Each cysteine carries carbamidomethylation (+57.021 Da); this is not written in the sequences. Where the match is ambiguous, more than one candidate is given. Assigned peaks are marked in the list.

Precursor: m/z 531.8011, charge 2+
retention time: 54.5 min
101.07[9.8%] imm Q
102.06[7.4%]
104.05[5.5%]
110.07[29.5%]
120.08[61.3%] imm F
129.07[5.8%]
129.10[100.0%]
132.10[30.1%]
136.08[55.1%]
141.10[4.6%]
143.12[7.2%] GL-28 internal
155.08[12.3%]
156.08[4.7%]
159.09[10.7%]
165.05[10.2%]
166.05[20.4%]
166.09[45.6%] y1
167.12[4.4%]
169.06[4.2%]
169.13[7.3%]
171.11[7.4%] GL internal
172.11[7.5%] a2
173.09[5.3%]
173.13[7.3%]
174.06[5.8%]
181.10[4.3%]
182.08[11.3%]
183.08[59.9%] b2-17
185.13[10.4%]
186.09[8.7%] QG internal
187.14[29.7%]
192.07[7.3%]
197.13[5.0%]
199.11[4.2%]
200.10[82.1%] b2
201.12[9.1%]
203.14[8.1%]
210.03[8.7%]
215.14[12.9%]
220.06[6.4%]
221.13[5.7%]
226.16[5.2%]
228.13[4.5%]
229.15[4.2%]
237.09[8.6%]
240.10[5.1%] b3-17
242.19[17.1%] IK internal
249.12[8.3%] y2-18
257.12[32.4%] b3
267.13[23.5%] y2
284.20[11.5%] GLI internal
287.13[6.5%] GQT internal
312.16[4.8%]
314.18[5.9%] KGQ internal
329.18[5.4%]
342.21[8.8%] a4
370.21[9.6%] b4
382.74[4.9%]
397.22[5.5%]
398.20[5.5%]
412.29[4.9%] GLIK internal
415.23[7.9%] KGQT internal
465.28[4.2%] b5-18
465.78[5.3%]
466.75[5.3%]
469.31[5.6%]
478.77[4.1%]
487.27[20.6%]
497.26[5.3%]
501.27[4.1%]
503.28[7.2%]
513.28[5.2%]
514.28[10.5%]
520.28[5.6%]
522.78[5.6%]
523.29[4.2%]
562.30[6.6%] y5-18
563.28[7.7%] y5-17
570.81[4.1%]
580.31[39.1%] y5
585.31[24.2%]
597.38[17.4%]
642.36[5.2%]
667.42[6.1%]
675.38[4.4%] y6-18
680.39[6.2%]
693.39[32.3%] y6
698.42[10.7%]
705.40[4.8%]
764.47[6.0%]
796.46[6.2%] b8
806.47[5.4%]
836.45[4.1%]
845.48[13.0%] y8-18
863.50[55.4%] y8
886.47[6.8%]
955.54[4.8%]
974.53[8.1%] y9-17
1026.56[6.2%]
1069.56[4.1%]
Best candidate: AQGLIKGQTF
Certainty: firm, 99%
Alternative assignments: none
Mods: none; Theoretical neutral mass: 1061.5869 Da; Share of listed intensity explained: 46%; Bonds covered: 6 of 9; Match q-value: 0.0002; Protein: Leucine--tRNA ligase, mitochondrial (LARS2, Q15031); Protein's organism: Homo sapiens; Precursor neutral mass: 1061.588 Da; Stretches of unproven order: A1-Q2, K6-Q8

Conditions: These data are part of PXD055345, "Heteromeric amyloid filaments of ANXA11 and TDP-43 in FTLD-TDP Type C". Species sampled: Homo sapiens. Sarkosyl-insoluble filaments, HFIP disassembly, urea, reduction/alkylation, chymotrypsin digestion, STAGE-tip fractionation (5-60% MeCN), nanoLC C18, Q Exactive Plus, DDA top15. Recorded for this sample: material: prefrontal cortex, sarkosyl-insoluble filament extract; clinical group: FTLD-TDP type C; extract: sarkosyl-insoluble, chymotrypsin digest; fraction: 4. Peptides were generated by digestion with chymotrypsin. The spectra come from Q Exactive Plus, and fragmentation was by HCD.